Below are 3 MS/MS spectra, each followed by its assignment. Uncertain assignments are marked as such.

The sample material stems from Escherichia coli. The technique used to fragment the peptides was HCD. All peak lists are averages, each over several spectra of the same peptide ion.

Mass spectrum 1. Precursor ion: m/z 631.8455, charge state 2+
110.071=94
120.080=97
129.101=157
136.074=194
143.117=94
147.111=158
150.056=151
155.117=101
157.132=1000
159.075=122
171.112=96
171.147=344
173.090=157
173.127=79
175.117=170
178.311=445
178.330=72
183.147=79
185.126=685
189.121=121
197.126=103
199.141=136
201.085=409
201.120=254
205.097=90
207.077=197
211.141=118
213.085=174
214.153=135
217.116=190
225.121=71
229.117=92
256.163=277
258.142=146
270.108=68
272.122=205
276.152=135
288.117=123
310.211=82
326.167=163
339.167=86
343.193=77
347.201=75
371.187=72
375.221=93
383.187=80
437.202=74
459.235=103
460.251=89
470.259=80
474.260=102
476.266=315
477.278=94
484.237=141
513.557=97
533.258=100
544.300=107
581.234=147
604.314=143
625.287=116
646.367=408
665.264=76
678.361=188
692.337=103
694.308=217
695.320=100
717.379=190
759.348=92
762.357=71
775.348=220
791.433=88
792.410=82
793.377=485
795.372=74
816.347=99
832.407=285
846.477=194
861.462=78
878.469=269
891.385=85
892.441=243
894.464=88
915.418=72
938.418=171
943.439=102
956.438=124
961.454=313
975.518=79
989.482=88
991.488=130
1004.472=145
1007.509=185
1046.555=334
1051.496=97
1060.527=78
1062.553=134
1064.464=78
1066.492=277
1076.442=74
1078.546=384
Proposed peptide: ALAESI(diox)GITVEK
Est. probability: 0.99
Annotation: 157.13: a2, 185.13: b2, 646.37: y6, 1078.55: y10, 476.27: y4, 256.16: b3, 878.47: y8, 1007.51: y9, 147.11: y1, 129.10: y1-H2O, 258.14: y2-H2O, 276.15: y2, 288.12: internal-AES, 459.24: y4-NH3, 477.28: y4 isotope, 375.22: y3, 791.43: y7, 1060.53: y10-H2O, 270.11: internal-AES-H2O

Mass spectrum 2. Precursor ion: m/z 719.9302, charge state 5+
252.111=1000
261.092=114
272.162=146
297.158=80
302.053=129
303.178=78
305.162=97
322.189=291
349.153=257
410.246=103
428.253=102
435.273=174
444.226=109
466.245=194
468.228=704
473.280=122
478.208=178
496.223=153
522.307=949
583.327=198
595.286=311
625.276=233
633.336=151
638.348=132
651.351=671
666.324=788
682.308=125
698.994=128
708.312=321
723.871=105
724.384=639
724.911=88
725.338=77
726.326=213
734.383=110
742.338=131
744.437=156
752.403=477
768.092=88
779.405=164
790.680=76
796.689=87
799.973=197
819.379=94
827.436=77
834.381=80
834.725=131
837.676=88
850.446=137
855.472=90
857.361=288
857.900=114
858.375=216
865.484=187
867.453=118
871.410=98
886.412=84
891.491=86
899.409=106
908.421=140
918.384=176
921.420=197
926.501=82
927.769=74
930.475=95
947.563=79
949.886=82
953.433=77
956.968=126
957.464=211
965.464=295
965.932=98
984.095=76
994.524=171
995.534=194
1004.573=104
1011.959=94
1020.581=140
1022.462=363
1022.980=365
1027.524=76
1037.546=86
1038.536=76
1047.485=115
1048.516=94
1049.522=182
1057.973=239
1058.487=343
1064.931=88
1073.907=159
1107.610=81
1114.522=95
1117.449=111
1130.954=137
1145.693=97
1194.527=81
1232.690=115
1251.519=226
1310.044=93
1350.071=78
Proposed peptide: HNPEFTMMELYM(ox)AYADYHDLIELTESLFR
Est. probability: 0.80
Next best: HNPEFTMM(ox)ELYMAYADYHDLIELTESLFR, probability 0.20
Annotation (top candidate): 252.11: b2, 522.31: y4, 651.35: y5, 752.40: y6, 708.31: b6-H2O, 322.19: y2, 857.36: b7, 625.28: b5, 858.38: b7 isotope, 726.33: b6, 995.53: y8 isotope, 865.48: y7, 478.21: b4, 435.27: y3, 994.52: y8, 633.34: y5-H2O, 1130.95: b18++, 1117.45: b9, 734.38: y6-H2O, 305.16: y2-NH3, 1107.61: y9

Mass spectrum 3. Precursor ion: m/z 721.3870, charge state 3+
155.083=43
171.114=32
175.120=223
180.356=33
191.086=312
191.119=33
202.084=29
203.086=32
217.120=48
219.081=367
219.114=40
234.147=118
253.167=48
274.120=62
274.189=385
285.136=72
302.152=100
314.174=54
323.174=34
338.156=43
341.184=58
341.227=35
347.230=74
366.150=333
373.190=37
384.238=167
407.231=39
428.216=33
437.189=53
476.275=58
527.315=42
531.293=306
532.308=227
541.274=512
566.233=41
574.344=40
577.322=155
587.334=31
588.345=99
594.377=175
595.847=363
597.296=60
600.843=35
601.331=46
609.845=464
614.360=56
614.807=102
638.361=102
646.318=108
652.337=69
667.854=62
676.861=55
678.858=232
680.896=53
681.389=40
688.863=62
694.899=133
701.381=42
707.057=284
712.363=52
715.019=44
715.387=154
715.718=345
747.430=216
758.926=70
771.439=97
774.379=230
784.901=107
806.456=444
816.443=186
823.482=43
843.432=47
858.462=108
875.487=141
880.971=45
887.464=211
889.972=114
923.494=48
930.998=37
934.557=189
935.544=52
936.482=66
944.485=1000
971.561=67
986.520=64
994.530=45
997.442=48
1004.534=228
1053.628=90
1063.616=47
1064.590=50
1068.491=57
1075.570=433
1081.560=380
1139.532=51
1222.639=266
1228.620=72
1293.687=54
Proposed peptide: ALR(carb)PLPDKFHGLQDQEVR
Est. probability: 0.99
Annotation: 944.49: y8, 541.27: y9++, 609.85: b10++, 806.46: b7, 274.19: y2, 715.72: p-NH3+++, 531.29: y4, 678.86: y11++, 774.38: y6, 532.31: b9-H2O++, 175.12: y1, 887.46: y7, 934.56: b8, 816.44: b14++, 594.38: b5, 384.24: b3, 715.39: p-H2O+++, 694.90: b12++, 889.97: y15++, 646.32: y5, 784.90: y13++, 614.81: y10++, 638.36: b11++, 1228.62: y10, 285.14: internal-FH, 758.93: b13++, 936.48: b16-NH3++, 341.18: internal-PDK, 935.54: b8 isotope, 1064.59: b9-NH3, 1063.62: b9-H2O, 601.33: b10-NH3++, 994.53: b17++, 880.97: y15-H2O++, 600.84: b10-H2O++, 171.11: internal-GL